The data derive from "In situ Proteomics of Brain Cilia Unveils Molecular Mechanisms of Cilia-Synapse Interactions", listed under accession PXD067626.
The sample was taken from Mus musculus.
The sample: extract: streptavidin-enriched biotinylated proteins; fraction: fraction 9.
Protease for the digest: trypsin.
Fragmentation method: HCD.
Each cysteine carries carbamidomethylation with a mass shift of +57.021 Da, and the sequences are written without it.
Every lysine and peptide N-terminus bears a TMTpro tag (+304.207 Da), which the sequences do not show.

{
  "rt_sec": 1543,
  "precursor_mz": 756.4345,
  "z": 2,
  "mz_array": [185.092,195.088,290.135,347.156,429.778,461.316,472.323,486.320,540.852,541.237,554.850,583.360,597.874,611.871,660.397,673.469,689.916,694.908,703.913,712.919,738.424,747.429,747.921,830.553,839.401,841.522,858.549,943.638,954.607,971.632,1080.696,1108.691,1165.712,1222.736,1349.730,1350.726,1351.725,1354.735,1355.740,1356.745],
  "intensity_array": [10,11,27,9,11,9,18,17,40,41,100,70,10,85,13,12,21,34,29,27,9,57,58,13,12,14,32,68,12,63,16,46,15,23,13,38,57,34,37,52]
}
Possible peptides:
1) RVLGQLHGGPSS	firm, 99%
Mass error: +0.3 ppm | Share of listed intensity explained: 71% | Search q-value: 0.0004 | Specificity: one end was not made by the enzyme | Order not fixed by the main ion series: V2-L3, G4-Q5
Interpreted peaks: 185.092 is PS internal, 195.088 is HG internal, 290.135 is y3, 347.156 is y4, 461.316 is b1, 486.320 is b6^2, 541.237 is y6, 554.850 is b7^2, 583.360 is b8^2, 611.871 is b9^2, 660.397 is b10^2, 673.469 is b3, 694.908 is b11-H2O^2, 703.913 is b11^2, 747.429 is p-H2O^2, 747.921 is p-NH3^2, 830.553 is a5, 839.401 is y9, 841.522 is b5-NH3, 858.549 is b5, 943.638 is a6, 954.607 is b6-NH3, 971.632 is b6, 1080.696 is a7, 1108.691 is b7, 1165.712 is b8, 1222.736 is b9